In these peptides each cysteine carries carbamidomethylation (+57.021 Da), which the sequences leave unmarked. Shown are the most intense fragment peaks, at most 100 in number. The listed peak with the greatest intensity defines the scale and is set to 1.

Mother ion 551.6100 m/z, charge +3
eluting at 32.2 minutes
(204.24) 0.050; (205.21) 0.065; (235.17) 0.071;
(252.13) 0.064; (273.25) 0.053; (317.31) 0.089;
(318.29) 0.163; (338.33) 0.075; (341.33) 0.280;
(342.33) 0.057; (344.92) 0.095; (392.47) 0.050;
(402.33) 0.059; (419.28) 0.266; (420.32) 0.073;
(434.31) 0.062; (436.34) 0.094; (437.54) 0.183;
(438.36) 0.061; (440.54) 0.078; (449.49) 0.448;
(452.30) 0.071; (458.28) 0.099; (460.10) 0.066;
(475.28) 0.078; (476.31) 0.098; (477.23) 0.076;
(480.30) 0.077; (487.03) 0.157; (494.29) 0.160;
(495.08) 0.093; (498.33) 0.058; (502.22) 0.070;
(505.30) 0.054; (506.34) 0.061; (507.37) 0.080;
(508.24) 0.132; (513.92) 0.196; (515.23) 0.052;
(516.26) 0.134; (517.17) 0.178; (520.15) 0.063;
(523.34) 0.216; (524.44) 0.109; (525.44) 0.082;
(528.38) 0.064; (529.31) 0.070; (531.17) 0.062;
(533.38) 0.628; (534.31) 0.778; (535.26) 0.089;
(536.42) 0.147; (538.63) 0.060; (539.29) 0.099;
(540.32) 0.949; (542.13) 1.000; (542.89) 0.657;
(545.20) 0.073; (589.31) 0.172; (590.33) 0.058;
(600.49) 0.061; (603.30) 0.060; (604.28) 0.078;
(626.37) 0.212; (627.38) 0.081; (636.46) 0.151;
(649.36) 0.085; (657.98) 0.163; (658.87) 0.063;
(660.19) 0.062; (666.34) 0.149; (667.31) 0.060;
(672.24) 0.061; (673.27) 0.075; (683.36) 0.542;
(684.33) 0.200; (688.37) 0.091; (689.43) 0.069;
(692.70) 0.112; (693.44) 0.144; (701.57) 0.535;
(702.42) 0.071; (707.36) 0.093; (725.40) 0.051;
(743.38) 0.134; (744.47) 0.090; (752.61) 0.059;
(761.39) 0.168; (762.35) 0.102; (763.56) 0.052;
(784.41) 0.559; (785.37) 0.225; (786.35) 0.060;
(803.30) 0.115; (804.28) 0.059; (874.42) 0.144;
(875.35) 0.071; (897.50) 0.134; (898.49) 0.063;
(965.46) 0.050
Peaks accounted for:
y2: 338.33
y3: 475.28
y4: 589.31
y5: 688.37
y5^2: 344.92
y6: 803.30
y7: 874.42
y8^2: 494.29
y10^2: 600.49
y11^2: 657.98
y12^2: 701.57
y13^3: 513.92
b2: 252.13
b6: 666.34
b9: 965.46
y3-NH3: 458.28
y4 13C: 590.33
b6 13C: 667.31
y6 13C: 804.28
y7 13C: 875.35
Likeliest peptide: NHSDVILADVNHYR, 0.99
Calculated monoisotopic mass: 1651.8067 Da | Precursor mass error: +0.9 ppm | Intensity explained: 16% | Backbone bonds with an ion: 11 of 13 | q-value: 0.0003 | Neutral mass: 1651.808 Da | Residues the ladder does not order: V5-I6, Y13-R14

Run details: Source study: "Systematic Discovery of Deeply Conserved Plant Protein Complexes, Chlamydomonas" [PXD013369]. Sample source (organism): Chlamydomonas reinhardtii. Sample conditions: run type: fraction series; material: whole cells; fraction: 50. Proteolysis: trypsin. Precursors were fragmented using CID. Fragment m/z values are accurate only to about 0.5.